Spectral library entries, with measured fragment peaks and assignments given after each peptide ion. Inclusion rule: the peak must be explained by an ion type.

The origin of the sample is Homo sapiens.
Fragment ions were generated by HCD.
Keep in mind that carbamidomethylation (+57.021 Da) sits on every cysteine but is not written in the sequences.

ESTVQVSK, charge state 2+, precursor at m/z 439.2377
129.10, 26 <y1-H2O>
130.09, 11 <y1-NH3>
147.11, 27 <y1>
173.13, 20 <int. TV-CO>
183.11, 5 <int. TV-H2O>
189.09, 14 <a2>
199.07, 21 <b2-H2O>
200.14, 4 <int. VQ-CO>
201.12, 12 <int. TV>
216.13, 12 <y2-H2O>
217.08, 5 <b2>
228.13, 20 <int. VQ>
234.15, 75 <y2>
297.15, 3 <int. QVS-H2O>
300.12, 13 <b3-H2O>
315.17, 11 <int. QVS>
329.18, 13 <int. TVQ>
331.20, 5 <y6^2>
333.21, 62 <y3>
399.19, 19 <b4-H2O>
443.26, 29 <y4-H2O>
444.25, 65 <y4-NH3>
461.27, 100 <y4>
527.24, 4 <b5-H2O>
560.34, 51 <y5>
626.32, 4 <b6-H2O>
661.39, 41 <y6>
748.42, 6 <y7>
P(correct): 0.99

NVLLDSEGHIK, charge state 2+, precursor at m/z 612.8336
110.07, 4 <imm H>
129.10, 10 <y1-H2O>
130.09, 3 <y1-NH3>
147.11, 4 <y1>
167.09, 1 <int. GH-CO>
185.16, 2 <int. VL-CO>
186.12, 100 <a2>
195.09, 2 <int. GH>
197.09, 2 <b2-NH3>
213.16, 1 <int. VL>
214.12, 48 <b2>
260.20, 3 <y2>
308.17, 3 <int. GHI>
309.19, 2 <b3-H2O>
310.18, 4 <b3-NH3>
327.20, 32 <b3>
397.26, 2 <y3>
411.16, 2 <int. SEGH>
454.28, 14 <y4>
583.32, 4 <y5>
670.35, 21 <y6>
767.37, 3 <y7-H2O>
785.38, 33 <y7>
880.45, 2 <y8-H2O>
898.46, 38 <y8>
993.53, 3 <y9-H2O>
1011.55, 40 <y9>
P(correct): 0.99

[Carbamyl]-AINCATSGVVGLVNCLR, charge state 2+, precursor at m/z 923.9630
133.04, 4 <imm C(cam)>
143.12, 5 <int. GL-CO>
171.11, 3 <int. GL>
175.12, 23 <y1>
200.14, 6 <a2>
228.13, 31 <b2>
275.08, 17 <int. NC>
288.20, 10 <y2>
315.11, 5 <int. CAT-H2O>
333.12, 5 <int. CAT>
342.18, 18 <b3>
346.11, 8 <int. NCA>
388.16, 7 <int. INC>
447.16, 7 <int. NCAT>
448.23, 12 <y3>
459.20, 6 <int. INCA>
485.18, 5 <b4-NH3>
502.21, 29 <b4>
545.25, 5 <y4-NH3>
562.27, 61 <y4>
573.24, 9 <b5>
656.28, 9 <b6-H2O>
657.27, 5 <b6-NH3>
661.34, 44 <y5>
674.29, 16 <b6>
743.31, 7 <b7-H2O>
774.43, 14 <y6>
800.33, 13 <b8-H2O>
814.42, 4 <y7-NH3>
831.45, 100 <y7>
917.42, 4 <b9>
930.51, 67 <y8>
1029.58, 9 <y9>
1086.61, 27 <y10>
1173.64, 20 <y11>
1274.68, 19 <y12>
1345.73, 8 <y13>
P(correct): 0.99